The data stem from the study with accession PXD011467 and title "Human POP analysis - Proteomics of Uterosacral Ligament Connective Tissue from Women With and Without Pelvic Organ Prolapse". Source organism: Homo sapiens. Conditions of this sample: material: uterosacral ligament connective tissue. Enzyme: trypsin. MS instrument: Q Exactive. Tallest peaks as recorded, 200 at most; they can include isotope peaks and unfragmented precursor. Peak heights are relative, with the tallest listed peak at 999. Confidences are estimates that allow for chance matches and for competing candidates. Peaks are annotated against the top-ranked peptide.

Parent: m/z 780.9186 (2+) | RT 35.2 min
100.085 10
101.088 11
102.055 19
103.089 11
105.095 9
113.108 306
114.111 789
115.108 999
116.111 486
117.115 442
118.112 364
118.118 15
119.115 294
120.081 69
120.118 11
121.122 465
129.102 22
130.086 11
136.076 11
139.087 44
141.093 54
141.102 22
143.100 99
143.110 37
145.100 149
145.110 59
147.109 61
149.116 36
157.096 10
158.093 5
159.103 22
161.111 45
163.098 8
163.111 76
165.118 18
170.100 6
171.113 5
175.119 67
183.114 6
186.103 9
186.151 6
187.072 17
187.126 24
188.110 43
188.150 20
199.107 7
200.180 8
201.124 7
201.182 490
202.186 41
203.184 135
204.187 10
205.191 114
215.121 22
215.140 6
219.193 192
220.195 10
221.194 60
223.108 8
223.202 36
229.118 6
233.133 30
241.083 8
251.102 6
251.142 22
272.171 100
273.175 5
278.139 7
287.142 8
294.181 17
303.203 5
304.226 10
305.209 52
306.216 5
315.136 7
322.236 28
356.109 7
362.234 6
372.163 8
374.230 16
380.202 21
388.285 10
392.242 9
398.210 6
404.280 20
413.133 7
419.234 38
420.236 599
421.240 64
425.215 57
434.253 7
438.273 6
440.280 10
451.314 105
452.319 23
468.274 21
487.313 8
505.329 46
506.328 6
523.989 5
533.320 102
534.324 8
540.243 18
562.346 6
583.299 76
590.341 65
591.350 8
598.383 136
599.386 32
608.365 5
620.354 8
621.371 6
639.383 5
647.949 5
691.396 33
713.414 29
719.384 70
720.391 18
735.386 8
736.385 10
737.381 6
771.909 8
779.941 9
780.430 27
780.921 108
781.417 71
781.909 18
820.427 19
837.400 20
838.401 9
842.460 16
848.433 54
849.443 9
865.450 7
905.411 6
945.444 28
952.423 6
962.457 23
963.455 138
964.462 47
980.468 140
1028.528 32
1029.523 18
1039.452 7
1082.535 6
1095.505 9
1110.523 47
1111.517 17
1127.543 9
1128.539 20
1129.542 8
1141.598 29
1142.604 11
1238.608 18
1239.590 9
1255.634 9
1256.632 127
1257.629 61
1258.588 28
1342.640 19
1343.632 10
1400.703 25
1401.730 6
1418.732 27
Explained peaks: 102.055 -> immonium E | 113.108 -> reporter ion | 114.111 -> reporter ion | 115.108 -> reporter ion | 116.111 -> reporter ion | 117.115 -> reporter ion | 118.112 -> reporter ion | 118.118 -> reporter ion | 119.115 -> reporter ion | 120.118 -> reporter ion | 121.122 -> reporter ion | 305.209 -> whole tag | 392.242 -> a1+ | 420.236 -> b1+ | 421.240 -> b1+ isotope | 451.314 -> y1+ | 452.319 -> y1+ isotope | 505.329 -> a2+ | 533.320 -> b2+ | 534.324 -> b2+ isotope | 562.346 -> a3+ | 590.341 -> b3+ | 598.383 -> y2+ | 599.386 -> y2+ isotope | 713.414 -> y3+ | 719.384 -> b4+ | 720.391 -> b4+ isotope | 771.909 -> prec-H2O++ | 780.921 -> prec++ | 781.417 -> prec++ isotope | 820.427 -> a5+ | 842.460 -> y4+ | 848.433 -> b5+ | 849.443 -> b5+ isotope | 945.444 -> b6-H2O+ | 963.455 -> b6+ | 964.462 -> b6+ isotope | 1028.528 -> y6+ | 1029.523 -> y6+ isotope | 1110.523 -> b7+ | 1141.598 -> y7+ | 1142.604 -> y7+ isotope
Sequences that fit:
1. [+304.2054]-DLGEEN[+0.9840]FK[+304.2054] (secure)
Share of listed intensity explained: 63%
From protein: Albumin (ALB, P02768)
Position in protein: 37-44
Measured neutral mass: 1559.823 Da
Residues whose order the peaks leave open: none